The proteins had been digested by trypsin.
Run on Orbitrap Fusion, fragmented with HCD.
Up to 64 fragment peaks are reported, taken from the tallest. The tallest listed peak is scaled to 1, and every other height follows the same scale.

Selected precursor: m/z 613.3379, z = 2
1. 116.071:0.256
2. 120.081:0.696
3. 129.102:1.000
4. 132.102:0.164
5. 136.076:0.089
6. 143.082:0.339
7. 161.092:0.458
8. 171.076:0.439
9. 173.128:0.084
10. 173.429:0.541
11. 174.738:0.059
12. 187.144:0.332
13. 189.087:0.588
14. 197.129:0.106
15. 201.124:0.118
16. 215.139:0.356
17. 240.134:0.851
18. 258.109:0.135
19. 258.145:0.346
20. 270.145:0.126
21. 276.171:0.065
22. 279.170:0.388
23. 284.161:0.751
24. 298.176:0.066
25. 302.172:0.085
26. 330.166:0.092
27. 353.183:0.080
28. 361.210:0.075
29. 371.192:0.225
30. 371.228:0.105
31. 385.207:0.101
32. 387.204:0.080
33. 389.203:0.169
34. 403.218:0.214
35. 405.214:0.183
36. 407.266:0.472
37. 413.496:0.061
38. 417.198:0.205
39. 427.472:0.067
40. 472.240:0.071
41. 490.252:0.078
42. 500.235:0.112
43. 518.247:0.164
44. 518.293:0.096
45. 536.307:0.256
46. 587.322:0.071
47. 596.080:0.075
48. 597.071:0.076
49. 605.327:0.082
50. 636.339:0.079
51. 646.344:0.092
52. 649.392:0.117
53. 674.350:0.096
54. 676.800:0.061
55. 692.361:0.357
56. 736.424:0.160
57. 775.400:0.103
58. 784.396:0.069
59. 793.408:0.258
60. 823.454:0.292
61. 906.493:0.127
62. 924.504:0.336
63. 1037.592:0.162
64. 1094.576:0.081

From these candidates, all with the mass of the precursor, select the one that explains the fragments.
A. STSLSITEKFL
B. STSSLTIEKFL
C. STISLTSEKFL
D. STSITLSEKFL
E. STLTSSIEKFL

Best fit: E
Matched fragment ions of the b and y series: 8 for A, 8 for B, 10 for C, 10 for D and 14 for E.

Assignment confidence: 0.99
Matched peaks: 132.102: y1, 279.170: y2, 407.266: y3, 536.307: y4, 649.392: y5, 736.424: y6, 823.454: y7, 924.504: y8, 1037.592: y9, 189.087: b2, 302.172: b3, 403.218: b4, 490.252: b5, 1094.576: b10, 518.293: y4-18, 906.493: y8-18, 171.076: b2-18, 284.161: b3-18, 385.207: b4-18, 472.240: b5-18, 161.092: a2, 173.128: internal SI-28, 187.144: internal TL-28, 197.129: internal TL-18, 201.124: internal SI, 215.139: internal TL, 240.134: internal EK-18, 258.145: internal EK, 276.171: internal KF, 330.166: internal SIE, 371.228: internal IEK, 387.204: internal EKF-18, 389.203: internal LTSS, 405.214: internal EKF, 417.198: internal SSIE, 120.081: Imm-F